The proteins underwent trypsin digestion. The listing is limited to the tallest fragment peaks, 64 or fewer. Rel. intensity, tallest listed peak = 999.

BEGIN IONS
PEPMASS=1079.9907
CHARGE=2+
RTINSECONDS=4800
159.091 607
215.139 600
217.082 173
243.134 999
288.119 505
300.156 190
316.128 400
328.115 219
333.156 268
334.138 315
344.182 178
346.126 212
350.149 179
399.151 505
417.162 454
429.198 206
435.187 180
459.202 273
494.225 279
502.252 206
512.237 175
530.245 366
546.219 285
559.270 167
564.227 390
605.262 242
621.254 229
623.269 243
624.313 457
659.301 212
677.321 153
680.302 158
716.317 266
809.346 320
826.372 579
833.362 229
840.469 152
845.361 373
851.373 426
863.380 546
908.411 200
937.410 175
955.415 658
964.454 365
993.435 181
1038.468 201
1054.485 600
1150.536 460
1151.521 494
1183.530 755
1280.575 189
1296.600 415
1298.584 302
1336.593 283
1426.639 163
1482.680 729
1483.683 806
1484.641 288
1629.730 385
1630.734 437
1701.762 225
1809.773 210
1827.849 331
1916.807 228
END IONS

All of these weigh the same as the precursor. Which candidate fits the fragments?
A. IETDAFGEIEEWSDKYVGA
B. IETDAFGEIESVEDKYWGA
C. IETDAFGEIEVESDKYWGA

C

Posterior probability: 0.99
Interpreted peaks:
ion	m/z
Imm-W	159.09
a2	215.14
internal TD	217.08
b2	243.13
internal TDA	288.12
internal GEI	300.16
internal ETD-H2O	328.12
y3	333.16
internal DAF	334.14
b3	344.18
internal ETD	346.13
internal YW	350.15
internal ETDA	417.16
internal GEIE	429.20
internal TDAF	435.19
b4	459.20
internal SDKY	494.23
a5	502.25
b5-H2O	512.24
b5	530.25
y5	624.31
b6-H2O	659.30
b6	677.32
b7-H2O	716.32
y7-NH3	809.35
y7	826.37
b8-H2O	845.36
b8	863.38
y16++	908.41
y8-H2O	937.41
y8	955.42
y9	1054.49
y10	1183.53
y11	1296.60
y13	1482.68
y13 13C	1483.68
y14	1629.73
y14 13C	1630.73